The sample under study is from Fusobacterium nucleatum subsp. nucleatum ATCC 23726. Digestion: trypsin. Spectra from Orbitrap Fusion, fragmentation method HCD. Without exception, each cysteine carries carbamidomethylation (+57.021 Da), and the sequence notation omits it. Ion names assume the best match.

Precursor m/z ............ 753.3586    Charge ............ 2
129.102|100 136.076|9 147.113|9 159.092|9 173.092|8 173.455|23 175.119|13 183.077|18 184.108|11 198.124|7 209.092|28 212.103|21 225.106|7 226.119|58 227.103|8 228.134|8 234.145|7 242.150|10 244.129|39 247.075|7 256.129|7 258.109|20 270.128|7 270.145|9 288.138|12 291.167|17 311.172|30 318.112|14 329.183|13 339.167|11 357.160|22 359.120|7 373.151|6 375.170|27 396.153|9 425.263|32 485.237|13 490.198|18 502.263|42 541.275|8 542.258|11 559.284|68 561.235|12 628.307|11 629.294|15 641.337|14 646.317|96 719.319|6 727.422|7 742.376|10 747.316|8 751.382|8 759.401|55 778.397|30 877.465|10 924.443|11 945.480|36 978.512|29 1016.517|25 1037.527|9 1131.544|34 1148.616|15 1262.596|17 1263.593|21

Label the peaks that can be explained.
129.102 [y(1)-18], 147.113 [y(1)], 159.092 [immonium W], 184.108 [int(PN-28)], 212.103 [int(PN)], 226.119 [b(2)-18], 227.103 [b(2)-17], 234.145 [y(2)], 244.129 [b(2)], 247.075 [int(MD)], 291.167 [y(3)], 318.112 [int(MDA)], 357.160 [b(3)-18], 373.151 [int(DAW)], 375.170 [b(3)], 485.237 [y(5)-17], 490.198 [b(4)], 502.263 [y(5)], 541.275 [y(6)-18], 542.258 [y(6)-17], 559.284 [y(6)], 561.235 [b(5)], 628.307 [y(7)-18], 629.294 [y(7)-17], 646.317 [y(7)], 719.319 [a(6)], 742.376 [y(8)-17], 747.316 [b(6)], 759.401 [y(8)], 945.480 [y(9)], 1016.517 [y(10)], 1131.544 [y(11)], 1262.596 [y(12)], 1263.593 [y(12) 13C]

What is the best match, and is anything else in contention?
DKMDAWLSGPNGSK
Certainty: 99%
Competing matches: none close

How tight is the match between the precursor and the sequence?
Calculated m/z 753.3563 implies an error of +3.1 ppm.

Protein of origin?
D-galactose/methyl-galactoside binding periplasmic protein MglB (mglB, D5RD12), residues 225 to 238.

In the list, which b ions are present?
b2, b3, b4, b5 and b6.